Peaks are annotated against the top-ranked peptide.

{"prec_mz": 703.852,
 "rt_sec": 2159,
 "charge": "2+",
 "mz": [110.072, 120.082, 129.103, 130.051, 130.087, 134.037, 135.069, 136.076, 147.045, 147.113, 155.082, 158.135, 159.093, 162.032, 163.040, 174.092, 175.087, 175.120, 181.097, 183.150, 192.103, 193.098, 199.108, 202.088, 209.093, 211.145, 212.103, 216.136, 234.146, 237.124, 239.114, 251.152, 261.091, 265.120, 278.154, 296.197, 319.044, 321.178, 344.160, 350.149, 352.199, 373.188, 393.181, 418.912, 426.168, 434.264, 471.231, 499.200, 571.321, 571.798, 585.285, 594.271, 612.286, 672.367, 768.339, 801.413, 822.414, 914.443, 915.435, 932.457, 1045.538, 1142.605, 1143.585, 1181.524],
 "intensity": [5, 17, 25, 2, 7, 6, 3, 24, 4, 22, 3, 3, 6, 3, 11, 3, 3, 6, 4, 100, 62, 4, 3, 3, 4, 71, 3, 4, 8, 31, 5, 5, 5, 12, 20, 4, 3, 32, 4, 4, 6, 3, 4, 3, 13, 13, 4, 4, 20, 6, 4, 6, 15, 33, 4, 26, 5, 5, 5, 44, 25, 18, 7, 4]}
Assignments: 147.11 = y1, 234.15 = y2, 321.18 = y3, 434.26 = y4, 571.32 = y5, 672.37 = y6, 801.41 = y7, 932.46 = y8, 1045.54 = y9, 1142.61 = y10, 571.80 = y10^2, 265.12 = b2, 129.10 = y1-H2O, 130.09 = y1-NH3, 216.14 = y2-H2O, 914.44 = y8-H2O, 915.44 = y8-NH3, 344.16 = b3-H2O, 237.12 = a2, 181.10 = internal TP-H2O, 183.15 = internal PL-CO, 199.11 = internal TP, 211.15 = internal PL, 239.11 = internal TH, 251.15 = internal HL, 261.09 = internal ME, 352.20 = internal THL, 471.23 = internal PLME, 499.20 = internal METH, 110.07 = H immonium, 136.08 = Y immonium
Proposed peptide: YTPLMETHLSSK (prob. 0.90)
PTMs: none
Formula: C62H99N15O20S
Theoretical neutral mass: 1405.6912 Da
Share of listed intensity explained: 70%
Backbone bonds with an ion: 10 of 11
From protein: L-dopachrome tautomerase (DCT, P40126)
Protein positions: 502-513
Organism: Homo sapiens
Measured neutral mass: 1405.689 Da

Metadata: Species: Homo sapiens. Note that fragmentation was by HCD.